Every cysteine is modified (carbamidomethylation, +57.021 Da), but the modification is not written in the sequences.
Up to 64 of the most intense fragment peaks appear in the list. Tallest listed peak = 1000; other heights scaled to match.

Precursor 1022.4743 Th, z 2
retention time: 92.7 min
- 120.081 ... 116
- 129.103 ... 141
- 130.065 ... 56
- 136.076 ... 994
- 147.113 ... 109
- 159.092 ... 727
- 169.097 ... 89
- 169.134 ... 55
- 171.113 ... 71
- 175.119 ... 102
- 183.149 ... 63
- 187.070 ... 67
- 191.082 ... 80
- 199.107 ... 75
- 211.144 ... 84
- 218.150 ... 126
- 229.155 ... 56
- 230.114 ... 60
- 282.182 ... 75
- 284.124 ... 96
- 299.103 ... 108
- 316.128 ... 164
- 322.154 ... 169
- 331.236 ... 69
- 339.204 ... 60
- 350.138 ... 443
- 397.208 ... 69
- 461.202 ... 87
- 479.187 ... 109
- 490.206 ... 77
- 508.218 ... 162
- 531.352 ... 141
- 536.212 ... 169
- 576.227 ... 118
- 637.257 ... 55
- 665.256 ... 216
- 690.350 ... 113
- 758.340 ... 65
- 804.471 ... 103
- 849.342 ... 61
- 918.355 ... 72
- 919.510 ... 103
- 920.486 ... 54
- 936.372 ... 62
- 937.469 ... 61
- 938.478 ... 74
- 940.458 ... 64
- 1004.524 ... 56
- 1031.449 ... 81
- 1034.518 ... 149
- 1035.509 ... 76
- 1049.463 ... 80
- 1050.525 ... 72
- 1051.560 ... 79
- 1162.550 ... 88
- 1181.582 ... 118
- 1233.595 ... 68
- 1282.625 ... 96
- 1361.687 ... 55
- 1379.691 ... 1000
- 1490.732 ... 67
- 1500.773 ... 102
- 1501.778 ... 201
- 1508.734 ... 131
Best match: ADYWEPTFDDCISLLAK, probability 99%
Formula: C93H134N20O30S
Calculated mass: 2042.9295 Da
Mass error: +2.2 ppm
Matched intensity: 67%
Backbone bonds with an ion: 13 of 16
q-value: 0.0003
From protein: Citrate synthase (CIT3, A0ABP0C3T3)
Precursor neutral mass: 2042.934 Da
Residues whose order the peaks leave open: A1-D2, C11-I12, S13-L14
Marked peaks: {"y12": 1379.691, "imm. Y": 136.076, "imm. W": 159.092, "b3": 350.138, "b5": 665.256, "b4": 536.212, "int(WE)": 316.128, "a4": 508.218, "y9": 1034.518, "y5": 531.352, "y1-H2O": 129.103, "y13": 1508.734, "y2": 218.150, "int(PTFDD)": 576.227, "y10": 1181.582, "imm. F": 120.081, "y12²⁺": 690.350, "y1": 147.113, "y8": 919.510, "y7": 804.471, "y11": 1282.625, "int(PTFD)": 461.202, "int(PT)": 199.107, "int(PT-CO)": 171.113, "y3": 331.236, "y13-H2O": 1490.732, "b2": 187.070, "y12-H2O": 1361.687}

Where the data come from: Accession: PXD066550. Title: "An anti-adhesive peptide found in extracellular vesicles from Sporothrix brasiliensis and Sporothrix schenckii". The sample originates from Sporothrix sp. Proteins were digested with trypsin. The instrument in this experiment was Orbitrap Exploris 480; ions were fragmented by HCD.